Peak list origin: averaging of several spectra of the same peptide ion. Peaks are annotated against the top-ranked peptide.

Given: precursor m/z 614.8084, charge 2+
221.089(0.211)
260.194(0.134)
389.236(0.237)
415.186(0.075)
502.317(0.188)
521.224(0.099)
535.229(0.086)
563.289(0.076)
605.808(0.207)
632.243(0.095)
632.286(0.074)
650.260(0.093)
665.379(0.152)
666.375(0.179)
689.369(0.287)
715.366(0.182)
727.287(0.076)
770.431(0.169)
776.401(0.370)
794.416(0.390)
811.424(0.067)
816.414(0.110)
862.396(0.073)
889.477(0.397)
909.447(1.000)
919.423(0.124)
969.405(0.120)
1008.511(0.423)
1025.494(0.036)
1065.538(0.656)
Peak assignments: b2 (221.089); y2 (260.194); y3 (389.236); y4 (502.317); internal-DEYL (521.224); internal-EYLE (535.229); y5 (665.379); b6 (727.287); y6-H2O (776.401); y6 (794.416); y7 (909.447); b8 (969.405); y8 (1008.511); y9 (1065.538)
Potential peptides:
1. YGVDEYLELK (prob. 99%)
Mods: none
Chemical formula: C57H85N11O19
Calculated monoisotopic mass: 1227.6023 Da
Intensity explained: 65%
Backbone bonds with an ion: 8 of 9
Order taken from the database: L9-K10

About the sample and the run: Organism of origin: Zea mays. Precursor fragmentation: CID.